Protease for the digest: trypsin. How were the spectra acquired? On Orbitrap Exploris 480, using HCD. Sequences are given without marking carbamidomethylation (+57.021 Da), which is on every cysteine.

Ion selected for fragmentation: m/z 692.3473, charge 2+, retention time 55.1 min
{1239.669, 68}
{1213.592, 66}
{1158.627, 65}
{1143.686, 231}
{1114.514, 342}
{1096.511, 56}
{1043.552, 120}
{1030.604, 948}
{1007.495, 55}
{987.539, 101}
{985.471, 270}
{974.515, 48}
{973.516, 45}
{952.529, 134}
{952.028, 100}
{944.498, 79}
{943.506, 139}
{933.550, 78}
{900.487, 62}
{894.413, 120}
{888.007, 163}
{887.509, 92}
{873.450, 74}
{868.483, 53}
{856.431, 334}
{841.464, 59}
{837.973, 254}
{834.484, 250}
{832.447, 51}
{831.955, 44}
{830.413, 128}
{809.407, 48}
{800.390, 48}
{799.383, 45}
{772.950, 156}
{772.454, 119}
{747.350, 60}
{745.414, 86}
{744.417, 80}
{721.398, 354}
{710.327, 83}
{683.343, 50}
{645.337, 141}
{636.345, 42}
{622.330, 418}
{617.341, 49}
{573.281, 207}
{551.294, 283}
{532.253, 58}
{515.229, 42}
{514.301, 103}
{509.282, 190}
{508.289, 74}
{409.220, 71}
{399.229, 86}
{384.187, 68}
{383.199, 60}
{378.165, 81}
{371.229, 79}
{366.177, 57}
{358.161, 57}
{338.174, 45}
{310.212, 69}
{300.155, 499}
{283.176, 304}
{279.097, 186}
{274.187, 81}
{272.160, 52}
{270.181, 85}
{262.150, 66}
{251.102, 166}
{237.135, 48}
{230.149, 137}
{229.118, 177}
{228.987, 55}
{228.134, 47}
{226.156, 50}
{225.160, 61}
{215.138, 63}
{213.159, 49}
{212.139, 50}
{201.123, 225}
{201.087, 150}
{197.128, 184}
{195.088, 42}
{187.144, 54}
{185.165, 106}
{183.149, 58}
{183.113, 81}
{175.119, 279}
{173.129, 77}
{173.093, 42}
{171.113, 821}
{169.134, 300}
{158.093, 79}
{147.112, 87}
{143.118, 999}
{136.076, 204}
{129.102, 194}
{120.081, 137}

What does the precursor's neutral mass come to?
1382.680 Da, i.e. (m/z − 1.00728) × 2.

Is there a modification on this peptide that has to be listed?
Yes - deamidation on Q4.

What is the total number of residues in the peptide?
The peptide is 12 residues long.

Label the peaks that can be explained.
y1 +R = 175.119, y2 +S = 262.150, y3 +F = 409.220, y4 +V = 508.289, y5 +Q = 636.345, y7 +YG = 856.431, y8 +E = 985.471, y9 +Q(deam) = 1114.514, y10 +V = 1213.592, b2 +GL = 171.113, b3 +V = 270.181, b4 +Q(deam) = 399.229, y1-NH3 = 158.093, y9-H2O = 1096.511, a2 = 143.118, a4 = 371.229, precursor-H2O++ = 683.343, int(VQ(deam)E) = 358.161, Imm-F = 120.081, Imm-Y = 136.076

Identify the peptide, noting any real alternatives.
GLVQ(deam)EYGQVFSR (confidence 99%)

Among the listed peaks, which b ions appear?
b2, b3 and b4.